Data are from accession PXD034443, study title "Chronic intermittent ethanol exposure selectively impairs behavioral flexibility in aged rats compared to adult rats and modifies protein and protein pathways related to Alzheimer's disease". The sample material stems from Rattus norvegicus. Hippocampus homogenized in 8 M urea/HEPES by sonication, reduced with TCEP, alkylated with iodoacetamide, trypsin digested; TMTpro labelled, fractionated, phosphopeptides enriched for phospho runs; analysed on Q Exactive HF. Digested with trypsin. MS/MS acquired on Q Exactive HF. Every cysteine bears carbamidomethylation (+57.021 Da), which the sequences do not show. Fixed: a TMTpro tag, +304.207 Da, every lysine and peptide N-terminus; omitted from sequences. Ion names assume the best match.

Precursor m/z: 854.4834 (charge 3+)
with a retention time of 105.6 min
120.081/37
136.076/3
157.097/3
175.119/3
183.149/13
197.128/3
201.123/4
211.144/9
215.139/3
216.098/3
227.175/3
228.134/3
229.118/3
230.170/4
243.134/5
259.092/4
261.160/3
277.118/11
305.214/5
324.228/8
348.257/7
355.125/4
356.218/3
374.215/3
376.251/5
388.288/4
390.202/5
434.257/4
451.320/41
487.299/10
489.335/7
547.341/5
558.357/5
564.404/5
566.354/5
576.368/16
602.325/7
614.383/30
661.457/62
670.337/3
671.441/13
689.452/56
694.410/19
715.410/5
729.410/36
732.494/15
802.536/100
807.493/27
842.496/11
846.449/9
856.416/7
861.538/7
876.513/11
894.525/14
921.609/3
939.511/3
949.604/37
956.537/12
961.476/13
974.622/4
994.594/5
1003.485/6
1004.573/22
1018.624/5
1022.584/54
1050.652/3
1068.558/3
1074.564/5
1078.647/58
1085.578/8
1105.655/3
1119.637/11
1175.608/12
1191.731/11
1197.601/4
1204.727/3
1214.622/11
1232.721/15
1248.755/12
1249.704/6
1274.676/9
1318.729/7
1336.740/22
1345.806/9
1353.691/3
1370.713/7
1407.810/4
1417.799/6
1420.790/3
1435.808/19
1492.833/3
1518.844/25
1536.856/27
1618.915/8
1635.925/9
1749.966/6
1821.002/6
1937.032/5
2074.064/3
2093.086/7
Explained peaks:
ion	m/z
imm(F)	120.081
imm(Y)	136.076
int. GV	157.097
int. LS	201.123
int. EI-CO	215.139
int. IL	227.175
int. NL	228.134
int. VE	229.118
int. EI	243.134
int. EE	259.092
int. LF	261.160
int. FE	277.118
tag ion	305.214
a1	348.257
b1	376.251
int. LFE	390.202
y1	451.320
b2	489.335
b3-H2O	558.357
b3	576.368
y2	614.383
a4	661.457
b4-H2O	671.441
b4	689.452
y3	729.410
b5	802.536
y4	842.496
a6	921.609
y5-NH3	939.511
b6	949.604
y5	956.537
a7	1050.652
y6-NH3	1068.558
b7	1078.647
y6	1085.578
b8	1191.731
y7-NH3	1197.601
y7	1214.622
b9	1248.755
y9-NH3	1353.691
y9	1370.713
Suggested sequence: ALSILFEIGVEENLDYK (confident)
Calculated monoisotopic mass: 2560.4286 Da; Share of listed intensity explained: 54%; Bonds covered: 16 of 16; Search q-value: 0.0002; Taxon: Rattus norvegicus; Residues whose order the peaks leave open: none